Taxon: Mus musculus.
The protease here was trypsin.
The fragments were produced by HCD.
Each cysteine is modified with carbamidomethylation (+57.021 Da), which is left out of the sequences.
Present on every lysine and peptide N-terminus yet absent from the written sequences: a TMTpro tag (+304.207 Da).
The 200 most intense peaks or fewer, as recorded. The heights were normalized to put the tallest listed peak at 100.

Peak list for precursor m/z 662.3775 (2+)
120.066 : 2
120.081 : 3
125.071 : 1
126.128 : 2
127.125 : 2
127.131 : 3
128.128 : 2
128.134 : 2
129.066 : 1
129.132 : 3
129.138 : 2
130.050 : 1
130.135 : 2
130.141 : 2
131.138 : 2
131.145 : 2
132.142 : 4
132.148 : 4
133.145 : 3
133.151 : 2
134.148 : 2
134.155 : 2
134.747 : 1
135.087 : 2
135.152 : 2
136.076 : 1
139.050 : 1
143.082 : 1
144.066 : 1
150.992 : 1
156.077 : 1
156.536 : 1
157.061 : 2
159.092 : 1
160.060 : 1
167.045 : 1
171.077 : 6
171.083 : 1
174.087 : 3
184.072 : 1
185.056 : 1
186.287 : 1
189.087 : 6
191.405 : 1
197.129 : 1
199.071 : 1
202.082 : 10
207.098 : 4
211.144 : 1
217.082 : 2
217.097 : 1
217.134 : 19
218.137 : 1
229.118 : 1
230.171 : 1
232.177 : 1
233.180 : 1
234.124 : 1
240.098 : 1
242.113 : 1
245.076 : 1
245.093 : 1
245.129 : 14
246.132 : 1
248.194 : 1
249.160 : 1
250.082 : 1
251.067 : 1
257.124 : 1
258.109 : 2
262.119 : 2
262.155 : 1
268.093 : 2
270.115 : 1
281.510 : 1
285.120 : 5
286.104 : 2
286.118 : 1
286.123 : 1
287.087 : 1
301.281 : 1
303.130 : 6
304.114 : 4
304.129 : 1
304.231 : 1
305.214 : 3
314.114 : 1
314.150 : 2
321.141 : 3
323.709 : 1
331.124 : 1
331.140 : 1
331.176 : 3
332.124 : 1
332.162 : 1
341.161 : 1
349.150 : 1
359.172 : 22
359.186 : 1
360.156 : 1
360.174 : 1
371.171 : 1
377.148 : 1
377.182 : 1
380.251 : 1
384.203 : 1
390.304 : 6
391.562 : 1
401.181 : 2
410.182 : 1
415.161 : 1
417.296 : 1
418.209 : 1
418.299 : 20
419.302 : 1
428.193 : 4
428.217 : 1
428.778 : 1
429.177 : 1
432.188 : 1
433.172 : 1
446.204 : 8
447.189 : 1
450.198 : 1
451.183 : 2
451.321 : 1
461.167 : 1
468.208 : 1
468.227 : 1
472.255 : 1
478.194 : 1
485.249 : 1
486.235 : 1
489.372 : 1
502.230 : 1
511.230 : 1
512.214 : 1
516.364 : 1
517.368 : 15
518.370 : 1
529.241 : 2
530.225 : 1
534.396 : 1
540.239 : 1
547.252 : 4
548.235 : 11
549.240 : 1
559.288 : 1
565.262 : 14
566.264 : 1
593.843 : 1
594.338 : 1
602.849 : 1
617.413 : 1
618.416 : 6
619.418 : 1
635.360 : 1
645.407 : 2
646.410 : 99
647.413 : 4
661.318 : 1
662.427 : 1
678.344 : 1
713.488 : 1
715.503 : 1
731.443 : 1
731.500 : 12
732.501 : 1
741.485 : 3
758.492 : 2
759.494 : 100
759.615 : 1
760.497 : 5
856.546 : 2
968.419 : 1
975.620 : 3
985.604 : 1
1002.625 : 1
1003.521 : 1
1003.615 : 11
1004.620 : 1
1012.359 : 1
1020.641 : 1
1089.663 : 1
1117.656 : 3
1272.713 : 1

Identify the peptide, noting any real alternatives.
  IVEIPFNST | 0.99

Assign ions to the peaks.
120.066 [y1]; 120.081 [Imm-F]; 126.128 [tag reporter]; 127.125 [tag reporter]; 127.131 [tag reporter]; 128.128 [tag reporter]; 128.134 [tag reporter]; 129.132 [tag reporter]; 129.138 [tag reporter]; 130.135 [tag reporter]; 130.141 [tag reporter]; 131.138 [tag reporter]; 131.145 [tag reporter]; 132.142 [tag reporter]; 132.148 [tag reporter]; 133.145 [tag reporter]; 133.151 [tag reporter]; 134.148 [tag reporter]; 134.155 [tag reporter]; 135.152 [tag reporter]; 174.087 [internal-NS-CO]; 184.072 [internal-NS-H2O]; 189.087 [y2-H2O]; 202.082 [internal-NS]; 207.098 [y2]; 211.144 [internal-IP]; 217.134 [internal-PF-CO]; 218.137 [internal-PF-CO 13C]; 229.118 [internal-VE]; 234.124 [internal-FN-CO]; 245.129 [internal-PF]; 246.132 [internal-PF 13C]; 262.119 [internal-FN]; 303.130 [y3-H2O]; 304.114 [y3-NH3]; 305.214 [whole tag]; 321.141 [y3]; 331.140 [internal-FNS-H2O]; 349.150 [internal-FNS]; 359.172 [internal-PFN]; 360.174 [internal-PFN 13C]; 390.304 [a1]; 418.299 [b1]; 419.302 [b1 13C]; 446.204 [internal-PFNS]; 450.198 [y4-H2O]; 451.183 [y4-NH3]; 468.208 [y4]; 472.255 [internal-IPFN]; 489.372 [a2]; 517.368 [b2]; 518.370 [b2 13C]; 547.252 [y5-H2O]; 548.235 [y5-NH3]; 549.240 [y5-NH3 13C]; 565.262 [y5]; 566.264 [y5 13C]; 618.416 [a3]; 619.418 [a3 13C]; 646.410 [b3]; 647.413 [b3 13C]; 678.344 [y6]; 731.500 [a4]; 732.501 [a4 13C]; 741.485 [b4-H2O]; 759.494 [b4]; 760.497 [b4 13C]; 856.546 [b5]; 975.620 [a6]; 985.604 [b6-H2O]; 1003.615 [b6]; 1004.620 [b6 13C]; 1089.663 [a7]; 1117.656 [b7]

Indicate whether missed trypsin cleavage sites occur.
None were missed.

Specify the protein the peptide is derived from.
Sodium/potassium-transporting ATPase subunit alpha-1 (Atp1a1, Q8VDN2), residues 477 to 485.

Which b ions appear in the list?
b1, b2, b3, b4, b5, b6 and b7.